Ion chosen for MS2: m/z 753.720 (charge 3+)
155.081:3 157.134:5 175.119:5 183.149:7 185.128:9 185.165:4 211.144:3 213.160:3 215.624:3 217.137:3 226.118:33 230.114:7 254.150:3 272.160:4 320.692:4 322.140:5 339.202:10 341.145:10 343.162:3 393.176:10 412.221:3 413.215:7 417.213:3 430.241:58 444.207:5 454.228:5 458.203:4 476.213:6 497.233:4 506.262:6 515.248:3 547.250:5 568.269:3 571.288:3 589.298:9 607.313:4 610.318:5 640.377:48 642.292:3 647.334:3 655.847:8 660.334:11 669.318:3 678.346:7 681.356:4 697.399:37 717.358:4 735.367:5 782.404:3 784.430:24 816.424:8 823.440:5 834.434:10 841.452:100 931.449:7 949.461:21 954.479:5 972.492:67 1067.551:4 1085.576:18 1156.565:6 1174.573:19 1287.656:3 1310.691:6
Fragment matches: 155.081 (internal GP), 157.134 (a2), 175.119 (y1), 183.149 (internal PI-CO), 185.128 (b2), 211.144 (internal PI), 215.624 (y4^2), 226.118 (internal PQ), 230.114 (internal TAG), 254.150 (b3-H2O), 272.160 (b3), 320.692 (y6^2), 322.140 (internal ASY), 339.202 (internal PQI), 341.145 (internal DPQ), 343.162 (internal AGVD), 393.176 (internal ASYA), 412.221 (y9-H2O^2), 413.215 (y4-NH3), 417.213 (b4-H2O), 430.241 (y4), 454.228 (internal DPQI), 506.262 (b5), 589.298 (b6-H2O), 607.313 (b6), 640.377 (y6), 647.334 (y13-NH3^2), 655.847 (y13^2), 660.334 (b7-H2O), 678.346 (b7), 697.399 (y7), 717.358 (b8-H2O), 735.367 (b8), 782.404 (y16-H2O^2), 784.430 (y8), 816.424 (b9-H2O), 823.440 (y9-H2O), 834.434 (b9), 841.452 (y9), 931.449 (b10-H2O), 949.461 (b10), 954.479 (y10-H2O), 972.492 (y10), 1085.576 (y11), 1156.565 (b12-H2O), 1174.573 (b12), 1287.656 (b13), 1310.691 (y13)
Shortlist:
  IASYATAGVDPQIMGSGPIPASR [0.99]
Modifications: none; Chemical formula: C98H159N27O32S; Monoisotopic mass: 2258.1365 Da; Bond coverage: 16 of 22; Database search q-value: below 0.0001; From protein: Acetyl-CoA acetyltransferase (Pden_2026, A1B3M4); Location: 274-296

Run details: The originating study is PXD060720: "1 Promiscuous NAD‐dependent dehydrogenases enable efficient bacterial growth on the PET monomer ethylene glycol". Sample from Paracoccus denitrificans SD1. The sample: material: cells. Enzyme used for proteolysis: trypsin. Instrument used: Orbitrap Exploris 480. Fragmentation used: HCD.